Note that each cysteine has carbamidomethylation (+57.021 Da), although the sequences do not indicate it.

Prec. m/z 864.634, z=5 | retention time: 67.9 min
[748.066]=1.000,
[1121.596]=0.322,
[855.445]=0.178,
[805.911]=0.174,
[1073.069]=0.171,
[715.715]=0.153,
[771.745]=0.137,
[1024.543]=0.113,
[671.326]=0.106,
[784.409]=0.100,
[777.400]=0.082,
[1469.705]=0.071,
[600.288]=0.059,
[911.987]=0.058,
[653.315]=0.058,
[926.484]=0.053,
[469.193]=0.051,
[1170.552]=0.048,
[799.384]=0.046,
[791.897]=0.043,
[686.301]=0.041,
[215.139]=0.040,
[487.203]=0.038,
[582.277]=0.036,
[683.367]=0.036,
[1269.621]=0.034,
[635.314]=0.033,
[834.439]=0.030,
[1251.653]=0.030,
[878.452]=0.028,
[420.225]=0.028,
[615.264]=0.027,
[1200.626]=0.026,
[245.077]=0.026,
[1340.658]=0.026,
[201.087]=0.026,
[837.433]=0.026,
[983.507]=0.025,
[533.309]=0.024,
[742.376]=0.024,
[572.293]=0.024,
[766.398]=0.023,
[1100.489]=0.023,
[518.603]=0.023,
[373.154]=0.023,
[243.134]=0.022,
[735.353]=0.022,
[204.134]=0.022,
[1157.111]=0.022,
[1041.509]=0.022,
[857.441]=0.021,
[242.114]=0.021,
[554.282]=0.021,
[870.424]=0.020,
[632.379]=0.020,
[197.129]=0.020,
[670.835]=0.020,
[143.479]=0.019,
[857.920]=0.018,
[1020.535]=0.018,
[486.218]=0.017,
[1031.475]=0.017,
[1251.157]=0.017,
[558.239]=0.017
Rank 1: unknown

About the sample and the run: The material is from Caenorhabditis elegans. Experimental condition: treatment: BS3 cross-linking; dose: 0.5 mM BS3; extract: in-gel trypsin digest of cross-linked bands. Cleavage enzyme: trypsin. Instrument for these spectra: Orbitrap Ascend.